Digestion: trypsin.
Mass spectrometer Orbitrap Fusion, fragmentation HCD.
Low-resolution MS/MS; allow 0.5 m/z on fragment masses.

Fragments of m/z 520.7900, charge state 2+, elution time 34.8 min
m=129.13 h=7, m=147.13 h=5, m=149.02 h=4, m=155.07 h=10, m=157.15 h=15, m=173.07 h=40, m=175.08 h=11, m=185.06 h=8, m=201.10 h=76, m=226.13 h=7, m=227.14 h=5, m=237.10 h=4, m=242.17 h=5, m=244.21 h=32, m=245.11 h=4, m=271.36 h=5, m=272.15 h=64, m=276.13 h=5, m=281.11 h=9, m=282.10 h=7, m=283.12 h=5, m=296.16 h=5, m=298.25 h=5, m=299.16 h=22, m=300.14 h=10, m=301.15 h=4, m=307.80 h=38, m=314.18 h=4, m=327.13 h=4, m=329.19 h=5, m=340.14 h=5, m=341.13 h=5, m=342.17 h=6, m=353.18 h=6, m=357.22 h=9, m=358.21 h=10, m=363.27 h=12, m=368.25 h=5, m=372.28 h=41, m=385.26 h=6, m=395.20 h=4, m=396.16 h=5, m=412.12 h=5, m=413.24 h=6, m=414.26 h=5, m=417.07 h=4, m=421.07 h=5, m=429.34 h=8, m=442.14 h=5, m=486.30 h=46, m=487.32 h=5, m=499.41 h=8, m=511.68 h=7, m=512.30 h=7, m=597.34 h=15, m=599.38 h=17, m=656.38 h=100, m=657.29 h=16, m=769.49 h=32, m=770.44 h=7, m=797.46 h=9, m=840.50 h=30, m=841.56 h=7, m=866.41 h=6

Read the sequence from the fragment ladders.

The precursor appears at m/z 520.7900 with charge 2+; its neutral mass is 1039.565 Da.

y series | from C-terminus | start H2O + H+ (19.018):
y1 147.13: +128.11 = K/Q
y2 244.21: +97.08 = P
y3 358.21: +114.00 = N
y4 429.34: +71.13 = A
y5 486.30: +56.96 = G
y6 599.38: +113.08 = L/I
y7 656.38: +57.00 = G
y8 769.49: +113.11 = L/I
y9 840.50: +71.01 = A
Step from the final y ion to the whole peptide (MH+): 200.07 = tentatively A + E, or L/I + S, or T + V, order unknown

b ladder as read from the N-terminus, with a proton (1.007) as the base:
b2 201.10: +200.09 = tentatively A + E, or L/I + S, or T + V, order unknown
b3 272.15: +71.05 = A
b4 385.26: +113.11 = L/I
b ion 797.46: +412.20 = an unresolved gap
From the last b ion to the whole peptide (MH+, less water): 225.10 = tentatively K/Q + P, order unknown

That gives <200.09>ALGLGANP(K/Q); these steps do not settle the rest. Read L as L or I.

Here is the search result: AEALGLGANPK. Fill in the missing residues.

Gap 200.09 -> AE (200.080)
Whole peptide: calculated 1039.566 Da, measured 1039.565.

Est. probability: 99%
Annotated peaks: 147.13 [y1]; 244.21 [y2]; 358.21 [y3]; 429.34 [y4]; 486.30 [y5]; 599.38 [y6]; 656.38 [y7]; 769.49 [y8]; 840.50 [y9]; 201.10 [b2]; 272.15 [b3]; 385.26 [b4]; 797.46 [b9]; 129.13 [y1-H2O]; 226.13 [y2-H2O]; 173.07 [a2]; 357.22 [a4]; 487.32 [y5 M+1]; 657.29 [y7 M+1]; 770.44 [y8 M+1]; 841.56 [y9 M+1]